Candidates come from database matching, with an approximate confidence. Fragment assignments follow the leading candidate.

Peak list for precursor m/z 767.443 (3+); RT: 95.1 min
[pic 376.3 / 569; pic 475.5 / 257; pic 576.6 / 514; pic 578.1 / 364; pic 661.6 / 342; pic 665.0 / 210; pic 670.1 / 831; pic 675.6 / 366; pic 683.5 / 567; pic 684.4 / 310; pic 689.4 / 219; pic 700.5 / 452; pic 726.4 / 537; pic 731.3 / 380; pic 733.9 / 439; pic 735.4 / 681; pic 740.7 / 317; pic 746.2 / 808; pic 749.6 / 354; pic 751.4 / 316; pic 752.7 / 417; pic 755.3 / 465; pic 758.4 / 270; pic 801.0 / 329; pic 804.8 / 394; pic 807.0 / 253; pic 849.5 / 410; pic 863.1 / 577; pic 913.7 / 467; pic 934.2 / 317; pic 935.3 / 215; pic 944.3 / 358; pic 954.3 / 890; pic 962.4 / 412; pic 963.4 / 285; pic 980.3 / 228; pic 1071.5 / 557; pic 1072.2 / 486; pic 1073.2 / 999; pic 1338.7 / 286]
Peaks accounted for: {"y11^2": 670.1, "y14^2": 863.1, "y1": 376.3, "y12^2": 726.4, "y15^2 or b16^2": 913.7, "y4": 700.5, "b6 or b15^2": 849.5, "y9^2": 578.1, "b14^2": 801.0, "y11": 1338.7, "y2": 475.5, "y13^2": 807.0, "b5": 689.4}
Candidate: (+229.16)-SASTLC(+57.02)LPSVGAARPQVK(+229.16), confident
Modifications: a TMT 6/10/11-plex tag on the N-terminus, carbamidomethylation on C6 and a TMT 6/10/11-plex tag on K18 | Elemental formula: C94[13C]8H176N26[15N]2O29S | Calculated mass: 2299.3088 Da | Matched intensity: 32% | Backbone bonds with an ion: 8 of 17 | Neutral mass: 2299.307 Da | Residues whose order the peaks leave open: S1-T4, P8-S9, V10-R14, P15-Q16

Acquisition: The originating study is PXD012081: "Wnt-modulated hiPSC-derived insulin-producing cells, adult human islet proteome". The specimen is from Homo sapiens. The sample: run type: fraction series; material: hiPSC-derived pancreatic endocrine cells and adult pancreatic islets (mixed in TMT pool); extract: basic pH reversed-phase peptide fraction. Proteins were subjected to digestion with trypsin. Recorded with CID fragmentation (instrument: Orbitrap Fusion). MS2 resolution: low (0.5 m/z tolerance).